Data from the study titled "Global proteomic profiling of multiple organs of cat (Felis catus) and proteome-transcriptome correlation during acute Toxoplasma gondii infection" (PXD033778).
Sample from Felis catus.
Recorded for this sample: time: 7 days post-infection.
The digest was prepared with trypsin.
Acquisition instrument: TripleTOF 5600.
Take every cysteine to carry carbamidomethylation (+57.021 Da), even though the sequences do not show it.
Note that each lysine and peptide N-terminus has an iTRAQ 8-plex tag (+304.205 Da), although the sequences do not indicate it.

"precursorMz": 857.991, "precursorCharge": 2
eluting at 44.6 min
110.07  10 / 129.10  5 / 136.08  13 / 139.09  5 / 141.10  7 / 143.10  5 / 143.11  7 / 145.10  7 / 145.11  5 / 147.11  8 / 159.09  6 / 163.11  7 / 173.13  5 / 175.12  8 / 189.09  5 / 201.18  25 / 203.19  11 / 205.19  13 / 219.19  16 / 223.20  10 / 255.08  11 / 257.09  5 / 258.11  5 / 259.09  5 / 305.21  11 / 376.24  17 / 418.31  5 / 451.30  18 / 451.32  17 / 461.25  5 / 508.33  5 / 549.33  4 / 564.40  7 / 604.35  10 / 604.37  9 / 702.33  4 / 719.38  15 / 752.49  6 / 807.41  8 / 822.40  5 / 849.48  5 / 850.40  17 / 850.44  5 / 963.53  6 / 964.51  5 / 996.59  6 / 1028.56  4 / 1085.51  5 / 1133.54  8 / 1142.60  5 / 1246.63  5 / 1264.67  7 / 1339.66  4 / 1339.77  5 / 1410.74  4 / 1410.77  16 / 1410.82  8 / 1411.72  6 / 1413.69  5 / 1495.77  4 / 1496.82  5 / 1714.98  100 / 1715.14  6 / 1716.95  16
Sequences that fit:
1. ALDDMISTLK: confident, 99%
PTMs: only the fixed ones
Monoisotopic mass: 1713.9796 Da
Peak identities: 376.24 b1, 451.32 y1, 564.40 y2, 604.37 b3, 719.38 b4, 752.49 y4, 849.48 p-NH3²⁺, 850.44 b5, 963.53 b6, 996.59 y6, 1264.67 b9, 1339.77 y9